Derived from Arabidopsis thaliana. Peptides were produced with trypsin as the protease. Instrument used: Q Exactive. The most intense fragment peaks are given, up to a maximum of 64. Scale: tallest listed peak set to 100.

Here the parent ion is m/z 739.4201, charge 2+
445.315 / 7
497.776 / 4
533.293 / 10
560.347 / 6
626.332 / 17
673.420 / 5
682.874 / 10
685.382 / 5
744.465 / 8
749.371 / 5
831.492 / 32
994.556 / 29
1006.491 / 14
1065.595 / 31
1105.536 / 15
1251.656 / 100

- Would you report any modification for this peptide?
  No modification to report.

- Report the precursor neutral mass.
  1476.826 Da, obtained as 2 × (m/z − 1.00728).

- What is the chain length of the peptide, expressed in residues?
  The peptide has 14 residues.

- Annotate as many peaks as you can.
  445.315: y4, 497.776: y9²⁺, 533.293: y10²⁺, 560.347: y5, 626.332: y12²⁺, 673.420: y6, 682.874: y13²⁺, 744.465: y7, 831.492: y8, 994.556: y9, 1065.595: y10, 1251.656: y12

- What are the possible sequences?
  {"LIGEAYSAIDKAVK": "99%"}

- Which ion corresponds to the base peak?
  m/z 1251.656 is identified as y12, representing the last 12 residues (GEAYSAIDKAVK), charge 1+.

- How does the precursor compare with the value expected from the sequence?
  The expected m/z is 739.4167, making the error +4.6 ppm.

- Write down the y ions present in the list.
  y4, y5, y6, y7, y8, y9, y10, y12 and y13.